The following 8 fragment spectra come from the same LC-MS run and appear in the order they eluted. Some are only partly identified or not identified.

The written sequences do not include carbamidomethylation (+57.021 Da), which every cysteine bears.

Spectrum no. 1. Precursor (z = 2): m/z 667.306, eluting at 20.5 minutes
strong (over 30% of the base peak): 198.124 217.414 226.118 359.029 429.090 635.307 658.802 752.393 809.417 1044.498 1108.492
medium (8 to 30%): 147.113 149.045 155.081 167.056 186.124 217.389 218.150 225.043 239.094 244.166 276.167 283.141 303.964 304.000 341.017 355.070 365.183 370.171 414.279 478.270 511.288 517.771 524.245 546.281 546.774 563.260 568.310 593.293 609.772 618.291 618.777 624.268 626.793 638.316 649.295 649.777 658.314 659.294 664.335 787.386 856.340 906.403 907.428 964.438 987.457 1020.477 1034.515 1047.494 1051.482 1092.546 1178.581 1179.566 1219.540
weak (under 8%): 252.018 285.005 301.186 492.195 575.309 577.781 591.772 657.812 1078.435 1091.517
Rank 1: PQGSGNEADLM[Oxidation]AK
Match probability: 0.99
Molecular formula: C53H88N16O22S
Calculated mass: 1332.5980 Da
Backbone bonds with an ion: 11 of 12
Precursor neutral mass: 1332.597 Da
Identified fragments: 147.113: y1; 198.124: a2; 218.150: y2; 226.118: b2; 283.141: b3; 301.186: y3-CH4SO; 365.183: y3; 370.171: b4; 478.270: y4; 593.293: y5; 609.772: y12-H2O++; 618.777: y12++; 635.307: parent-CH4SO++; 658.802: parent-NH3++; 664.335: y6; 856.340: b9; 907.428: y8; 964.438: y9; 1044.498: y11-CH4SO; 1051.482: y10; 1108.492: y11; 1219.540: y12-NH3

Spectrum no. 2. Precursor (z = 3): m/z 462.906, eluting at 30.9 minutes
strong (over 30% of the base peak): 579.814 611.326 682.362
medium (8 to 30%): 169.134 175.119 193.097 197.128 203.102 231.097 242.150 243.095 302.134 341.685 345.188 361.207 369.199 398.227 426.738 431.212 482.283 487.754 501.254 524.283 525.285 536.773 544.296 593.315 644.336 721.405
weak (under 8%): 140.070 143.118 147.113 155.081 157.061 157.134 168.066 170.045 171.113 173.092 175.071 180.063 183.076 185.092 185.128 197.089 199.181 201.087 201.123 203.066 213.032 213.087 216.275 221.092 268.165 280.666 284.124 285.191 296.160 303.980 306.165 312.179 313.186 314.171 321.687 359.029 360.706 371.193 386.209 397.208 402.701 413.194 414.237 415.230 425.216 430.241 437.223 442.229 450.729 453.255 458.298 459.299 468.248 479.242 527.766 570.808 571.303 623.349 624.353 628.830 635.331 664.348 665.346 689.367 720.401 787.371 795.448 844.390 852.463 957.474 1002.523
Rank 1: EALATEEPRVDR picked at isotope +1
Match probability: 0.90
Molecular formula: C57H96N18O22
Calculated mass: 1384.6947 Da
Backbone bonds with an ion: 8 of 11
Precursor neutral mass: 1385.696 Da (M+1 peak)
Identified fragments: 173.092: a2; 175.119: y1; 183.076: b2-H2O; 201.087: b2; 296.160: b3-H2O; 314.171: b3; 321.687: y5++; 386.209: y6++; 450.729: y7++; 468.248: b5-H2O; 501.254: y8++; 527.766: y9-H2O++; 536.773: y9++; 593.315: y10++; 624.353: y5-H2O; 628.830: y11++

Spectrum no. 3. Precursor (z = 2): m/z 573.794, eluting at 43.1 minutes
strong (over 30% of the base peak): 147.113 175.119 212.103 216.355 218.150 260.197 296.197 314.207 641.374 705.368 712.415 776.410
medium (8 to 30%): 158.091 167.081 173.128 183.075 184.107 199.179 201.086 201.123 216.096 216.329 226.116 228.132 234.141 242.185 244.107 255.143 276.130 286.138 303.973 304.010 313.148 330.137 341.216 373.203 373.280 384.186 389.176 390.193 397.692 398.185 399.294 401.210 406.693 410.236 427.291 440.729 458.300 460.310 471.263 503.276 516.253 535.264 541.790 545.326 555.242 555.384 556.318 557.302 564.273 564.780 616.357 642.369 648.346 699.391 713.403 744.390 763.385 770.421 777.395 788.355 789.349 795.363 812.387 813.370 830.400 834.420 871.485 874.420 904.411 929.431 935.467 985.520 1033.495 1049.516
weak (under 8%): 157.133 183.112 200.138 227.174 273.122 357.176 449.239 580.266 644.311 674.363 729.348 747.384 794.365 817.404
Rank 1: PNTAM[Oxidation]LLGDAK
Match probability: 0.99
Molecular formula: C48H83N13O17S
Calculated mass: 1145.5751 Da
Backbone bonds with an ion: 9 of 10
Precursor neutral mass: 1145.573 Da
Identified fragments: 147.113: y1; 184.107: a2; 200.138: y2-H2O; 201.123: y2-NH3; 212.103: b2; 218.150: y2; 313.148: b3; 373.203: y7-H2O++; 384.186: b4; 390.193: y4; 503.276: y5; 516.253: y10-H2O++; 541.790: parent-CH4SO++; 564.780: parent-H2O++; 616.357: y6; 644.311: b6; 763.385: y7; 817.404: y8-NH3; 834.420: y8; 871.485: y9-CH4SO; 929.431: b9; 935.467: y9; 985.520: y10-CH4SO; 1049.516: y10

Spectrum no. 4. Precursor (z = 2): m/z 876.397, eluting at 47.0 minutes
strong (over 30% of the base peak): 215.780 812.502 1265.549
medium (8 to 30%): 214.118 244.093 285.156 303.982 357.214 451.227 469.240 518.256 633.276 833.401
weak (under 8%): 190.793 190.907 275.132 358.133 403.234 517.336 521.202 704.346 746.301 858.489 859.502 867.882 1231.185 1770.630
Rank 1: VNATTPSDMMSVN[Deamidated]GQAK
Match probability: 0.85
Molecular formula: C70H118N20O28S2
Calculated mass: 1750.7866 Da
Backbone bonds with an ion: 6 of 16
Precursor neutral mass: 1750.779 Da
Identified fragments: 214.118: b2; 285.156: b3; 403.234: y4; 469.240: b5-H2O; 518.256: y5; 633.276: y12++; 704.346: y7; 867.882: parent-NH3++; 1265.549: y12

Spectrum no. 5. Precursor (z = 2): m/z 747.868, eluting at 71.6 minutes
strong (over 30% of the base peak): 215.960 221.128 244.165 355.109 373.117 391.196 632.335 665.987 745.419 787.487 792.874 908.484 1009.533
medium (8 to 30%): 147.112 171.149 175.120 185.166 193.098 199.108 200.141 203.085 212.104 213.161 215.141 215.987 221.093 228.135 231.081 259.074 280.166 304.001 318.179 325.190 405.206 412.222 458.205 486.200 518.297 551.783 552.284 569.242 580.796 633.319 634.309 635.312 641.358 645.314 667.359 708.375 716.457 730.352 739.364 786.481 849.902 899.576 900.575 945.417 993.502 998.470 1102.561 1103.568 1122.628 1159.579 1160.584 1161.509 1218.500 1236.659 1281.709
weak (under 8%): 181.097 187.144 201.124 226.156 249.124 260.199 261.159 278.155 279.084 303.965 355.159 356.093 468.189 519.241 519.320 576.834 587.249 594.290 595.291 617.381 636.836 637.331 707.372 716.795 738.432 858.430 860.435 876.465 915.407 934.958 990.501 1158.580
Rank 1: none found
Precursor neutral mass: 1493.721 Da

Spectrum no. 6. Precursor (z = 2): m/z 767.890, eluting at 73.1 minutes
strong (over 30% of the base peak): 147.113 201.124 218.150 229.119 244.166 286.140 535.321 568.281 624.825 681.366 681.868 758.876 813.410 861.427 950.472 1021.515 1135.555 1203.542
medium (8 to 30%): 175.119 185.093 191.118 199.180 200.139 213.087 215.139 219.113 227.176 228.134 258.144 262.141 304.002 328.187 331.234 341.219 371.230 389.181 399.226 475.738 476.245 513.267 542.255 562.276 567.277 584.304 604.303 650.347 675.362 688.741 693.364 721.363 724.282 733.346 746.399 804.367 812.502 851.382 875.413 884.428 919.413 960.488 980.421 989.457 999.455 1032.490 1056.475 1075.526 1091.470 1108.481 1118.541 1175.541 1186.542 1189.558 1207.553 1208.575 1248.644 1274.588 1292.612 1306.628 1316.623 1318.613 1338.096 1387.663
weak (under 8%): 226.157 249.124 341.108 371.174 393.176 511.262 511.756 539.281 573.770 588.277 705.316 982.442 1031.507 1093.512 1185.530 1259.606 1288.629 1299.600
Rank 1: GDLLNAHYDGFLAK picked at isotope +1
Match probability: 0.99
Molecular formula: C70H104N18O21
Calculated mass: 1532.7623 Da
Backbone bonds with an ion: 12 of 13
Precursor neutral mass: 1533.765 Da (M+1 peak)
Identified fragments: 147.113: y1; 199.180: int(LL-CO); 200.139: y2-H2O; 201.124: y2-NH3; 218.150: y2; 227.176: int(LL); 228.134: int(LN); 229.119: int(DL); 258.144: a3; 286.140: b3; 331.234: y3; 341.219: int(LLN); 371.230: a4; 399.226: b4; 475.738: y8++; 476.245: y8++ 13C; 511.262: y9++; 513.267: b5; 535.321: y5; 567.277: b6-NH3; 568.281: y10++; 584.304: b6; 624.825: y11++; 650.347: y6; 681.366: y12++; 681.868: y12++ 13C; 693.364: a7; 721.363: b7; 758.876: parent-NH3++; 813.410: y7; 884.428: b8; 950.472: y8; 999.455: b9; 1021.515: y9; 1056.475: b10; 1135.555: y10; 1175.541: a11; 1185.530: b11-H2O; 1186.542: b11-H2O 13C; 1203.542: b11; 1248.644: y11; 1288.629: a12; 1299.600: b12-NH3; 1316.623: b12; 1387.663: b13

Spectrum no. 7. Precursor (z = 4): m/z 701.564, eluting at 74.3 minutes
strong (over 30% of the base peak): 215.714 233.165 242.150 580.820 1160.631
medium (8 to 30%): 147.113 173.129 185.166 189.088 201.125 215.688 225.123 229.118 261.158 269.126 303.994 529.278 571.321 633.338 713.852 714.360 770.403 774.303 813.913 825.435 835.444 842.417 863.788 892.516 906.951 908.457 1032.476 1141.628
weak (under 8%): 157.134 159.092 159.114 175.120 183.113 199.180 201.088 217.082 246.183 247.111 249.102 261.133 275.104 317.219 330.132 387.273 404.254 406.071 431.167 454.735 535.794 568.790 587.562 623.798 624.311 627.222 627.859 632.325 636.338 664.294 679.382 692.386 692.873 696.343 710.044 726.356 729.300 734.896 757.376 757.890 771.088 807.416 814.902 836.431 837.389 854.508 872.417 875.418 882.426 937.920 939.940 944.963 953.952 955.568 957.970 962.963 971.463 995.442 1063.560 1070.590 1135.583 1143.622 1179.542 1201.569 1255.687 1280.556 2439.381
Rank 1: EHEACFSEEGSLYQLDHHMDVLR picked at isotope +1
Match probability: 0.90
Molecular formula: C119H176N34O41S2
Calculated mass: 2801.2174 Da
Backbone bonds with an ion: 13 of 22
Precursor neutral mass: 2802.227 Da (M+1 peak)
Identified fragments: 175.120: y1; 249.102: b2-H2O; 387.273: y3; 431.167: b7++; 623.798: y10-NH3++; 627.222: b5; 632.325: y10++; 633.338: y5; 713.852: y11++; 714.360: y11++ 13C; 770.403: y6; 774.303: b6; 813.913: y13++; 842.417: y14++; 906.951: y15++; 962.963: y16-NH3++; 971.463: y16++; 1135.583: y9

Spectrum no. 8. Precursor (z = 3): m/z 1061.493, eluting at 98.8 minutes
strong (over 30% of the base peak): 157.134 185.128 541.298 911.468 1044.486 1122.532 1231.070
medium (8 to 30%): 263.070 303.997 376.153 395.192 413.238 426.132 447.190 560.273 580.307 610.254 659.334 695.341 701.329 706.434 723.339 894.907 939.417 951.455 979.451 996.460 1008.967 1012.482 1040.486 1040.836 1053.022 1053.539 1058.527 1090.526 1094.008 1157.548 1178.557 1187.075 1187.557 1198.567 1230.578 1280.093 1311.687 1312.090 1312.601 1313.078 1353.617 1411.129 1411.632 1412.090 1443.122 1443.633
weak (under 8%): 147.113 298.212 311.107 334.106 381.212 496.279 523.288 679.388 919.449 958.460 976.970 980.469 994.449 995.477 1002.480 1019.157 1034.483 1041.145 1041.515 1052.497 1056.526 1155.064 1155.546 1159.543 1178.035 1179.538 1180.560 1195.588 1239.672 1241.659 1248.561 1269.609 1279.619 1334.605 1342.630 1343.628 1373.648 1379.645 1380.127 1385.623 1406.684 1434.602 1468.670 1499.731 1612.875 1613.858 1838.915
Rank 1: ALIDM[Oxidation]YSEGVADLGEMIM[Dioxidation]HFPLCPPAEK
Match probability: 0.45
Alternatives: ALIDM[Oxidation]YSEGVADLGEM[Dioxidation]IMHFPLCPPAEK 0.40
Precursor neutral mass: 3181.457 Da
Identified fragments (top candidate): 147.113: y1; 157.134: a2; 185.128: b2; 263.070: int(DM[Oxidation]); 298.212: b3; 311.107: int(M[Oxidation]Y); 376.153: int(IDM[Oxidation]); 395.192: int(PPAE); 413.238: b4; 426.132: int(DM[Oxidation]Y); 496.279: b5-CH4SO; 523.288: y5-H2O; 541.298: y5; 560.273: b5; 695.341: a6; 701.329: y6; 723.339: b6; 894.907: y15++; 911.468: y8; 939.417: b8; 951.455: y16++; 1008.967: y17++; 1041.515: y9-NH3; 1044.486: y18++; 1058.527: y9; 1094.008: y19++; 1122.532: y20++; 1178.035: y21-H2O++; 1178.557: y10-NH3; 1195.588: y10; 1230.578: y22++; 1231.070: y22++ 13C; 1312.090: y23++; 1312.601: b23-H2O++; 1353.617: y24-CH4SO++; 1385.623: y24++; 1411.129: y25-CH4SO++; 1411.632: y25-CH4SO++ 13C; 1434.602: y25-NH3++; 1443.122: y25++; 1443.633: y25++ 13C

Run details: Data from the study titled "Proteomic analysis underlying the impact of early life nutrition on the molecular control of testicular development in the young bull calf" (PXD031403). Organism: Bos taurus. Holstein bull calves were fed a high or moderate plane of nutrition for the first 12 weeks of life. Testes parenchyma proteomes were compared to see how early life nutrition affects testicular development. Conditions of this sample: material: testes parenchyma. Digest: trypsin. The peptide ions were fragmented by HCD; the mass spectrometer was Q Exactive.